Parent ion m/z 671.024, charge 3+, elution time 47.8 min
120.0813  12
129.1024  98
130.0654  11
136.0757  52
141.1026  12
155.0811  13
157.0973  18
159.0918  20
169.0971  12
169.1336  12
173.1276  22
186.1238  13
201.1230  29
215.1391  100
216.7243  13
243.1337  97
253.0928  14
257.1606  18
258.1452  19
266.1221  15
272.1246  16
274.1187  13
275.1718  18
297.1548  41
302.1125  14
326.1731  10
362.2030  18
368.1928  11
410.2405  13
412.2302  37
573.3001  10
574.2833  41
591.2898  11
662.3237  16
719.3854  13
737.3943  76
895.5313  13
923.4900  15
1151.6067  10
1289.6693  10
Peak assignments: 275.1718 = y2, 412.2302 = y3, 737.3943 = y6, 923.4900 = y8, 1151.6067 = y10, 243.1337 = b2, 129.1024 = y1-H2O, 257.1606 = y2-H2O, 258.1452 = y2-NH3, 719.3854 = y6-H2O, 215.1391 = a2, 297.1548 = internal-PAQ, 326.1731 = internal-PLD, 368.1928 = internal-APAQ, 410.2405 = internal-PAQL, 591.2898 = internal-PLDHQ, 662.3237 = internal-PAQLHD
Putative IDs:
- IEAPAQLHDISVPLDHQK (confidence 0.90)
Modifications: none
Calculated monoisotopic mass: 2010.0534 Da
Explained intensity: 60%
Backbone bonds with an ion: 6 of 17
Termini: one end was not made by the enzyme
Order taken from the database: I1-E2, A3-H8, D9-I10, S11-V12, P13-D15, Q17-K18

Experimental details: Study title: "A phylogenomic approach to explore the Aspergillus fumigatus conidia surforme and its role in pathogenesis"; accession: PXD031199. Experimental condition: material: conidial surface peptides (trypsin shaving); medium: potato dextrose agar. Protein cleavage by trypsin. Acquisition was done on Q Exactive HF.